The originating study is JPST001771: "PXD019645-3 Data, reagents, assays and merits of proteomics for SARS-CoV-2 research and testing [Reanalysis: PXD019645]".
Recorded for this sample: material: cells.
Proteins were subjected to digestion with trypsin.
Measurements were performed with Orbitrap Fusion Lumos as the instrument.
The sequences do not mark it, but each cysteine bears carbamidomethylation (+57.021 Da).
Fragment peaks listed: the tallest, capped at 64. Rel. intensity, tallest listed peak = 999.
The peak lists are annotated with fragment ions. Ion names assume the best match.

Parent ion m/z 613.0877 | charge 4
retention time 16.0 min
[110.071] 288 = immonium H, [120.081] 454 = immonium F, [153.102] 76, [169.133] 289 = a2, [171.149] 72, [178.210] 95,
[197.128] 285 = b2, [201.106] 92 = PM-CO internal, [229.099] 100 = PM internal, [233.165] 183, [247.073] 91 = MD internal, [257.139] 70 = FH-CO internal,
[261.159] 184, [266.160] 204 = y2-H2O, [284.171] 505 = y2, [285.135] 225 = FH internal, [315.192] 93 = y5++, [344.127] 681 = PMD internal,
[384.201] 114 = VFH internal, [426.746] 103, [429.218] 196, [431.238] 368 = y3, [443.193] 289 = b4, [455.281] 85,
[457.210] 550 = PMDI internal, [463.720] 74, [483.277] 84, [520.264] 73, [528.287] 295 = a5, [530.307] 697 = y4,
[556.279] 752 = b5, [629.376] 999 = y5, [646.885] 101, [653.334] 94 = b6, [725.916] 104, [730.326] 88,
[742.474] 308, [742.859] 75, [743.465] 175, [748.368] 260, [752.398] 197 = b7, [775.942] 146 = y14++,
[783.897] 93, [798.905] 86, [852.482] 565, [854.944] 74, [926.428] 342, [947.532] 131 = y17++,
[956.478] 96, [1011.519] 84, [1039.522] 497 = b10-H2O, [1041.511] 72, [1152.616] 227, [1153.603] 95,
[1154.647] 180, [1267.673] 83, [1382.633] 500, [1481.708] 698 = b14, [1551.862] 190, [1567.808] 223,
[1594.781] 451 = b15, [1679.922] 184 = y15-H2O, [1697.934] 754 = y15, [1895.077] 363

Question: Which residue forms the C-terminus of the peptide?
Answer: Lysine, written K.

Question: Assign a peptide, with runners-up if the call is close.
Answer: VPMDIPVFTGTHADLLIVVFHK
Reliability: 99%
Other possibilities: none in contention

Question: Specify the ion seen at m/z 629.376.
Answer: m/z: 629.376 | Ion: y5 | Description: the last 5 residues (VVFHK), charge 1+

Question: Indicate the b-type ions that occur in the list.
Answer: b2, b4, b5, b6, b7, b14 and b15.

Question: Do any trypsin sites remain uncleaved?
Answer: Zero missed sites.